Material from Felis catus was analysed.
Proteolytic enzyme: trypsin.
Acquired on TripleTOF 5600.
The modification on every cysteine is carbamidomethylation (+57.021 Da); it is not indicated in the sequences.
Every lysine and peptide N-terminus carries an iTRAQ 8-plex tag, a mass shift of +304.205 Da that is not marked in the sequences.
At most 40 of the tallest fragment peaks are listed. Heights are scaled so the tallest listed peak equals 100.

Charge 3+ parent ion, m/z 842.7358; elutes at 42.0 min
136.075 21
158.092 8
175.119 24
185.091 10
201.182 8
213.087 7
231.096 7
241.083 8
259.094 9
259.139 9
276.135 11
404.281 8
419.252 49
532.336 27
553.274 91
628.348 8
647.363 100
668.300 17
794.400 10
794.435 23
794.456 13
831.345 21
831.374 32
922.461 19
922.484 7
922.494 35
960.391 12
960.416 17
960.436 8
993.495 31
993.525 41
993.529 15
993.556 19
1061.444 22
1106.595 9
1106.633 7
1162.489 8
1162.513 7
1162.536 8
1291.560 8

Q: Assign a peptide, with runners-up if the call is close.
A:
1) NLDFQALEETTEYDGGYTR	99%

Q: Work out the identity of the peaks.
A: 136.075 = imm(Y), 158.092 = y1-17, 175.119 = y1, 213.087 = int ET-18, 231.096 = int ET, 241.083 = int EE-18, 259.094 = int EE, 259.139 = y2-17, 276.135 = int FQ, 419.252 = b1, 532.336 = b2, 553.274 = y5, 647.363 = b3, 668.300 = y6, 794.435 = b4, 831.374 = y7, 922.494 = b5, 960.416 = y8, 993.529 = b6, 1061.444 = y9, 1106.633 = b7, 1162.513 = y10, 1291.560 = y11

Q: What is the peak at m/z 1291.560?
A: m/z 1291.560, ion y11, the last 11 residues (ETTEYDGGYTR), charge 1+.

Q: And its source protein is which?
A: Ubiquitin-protein ligase E3A (UBE3A, A0ABI7XAC8), residues 810 to 828.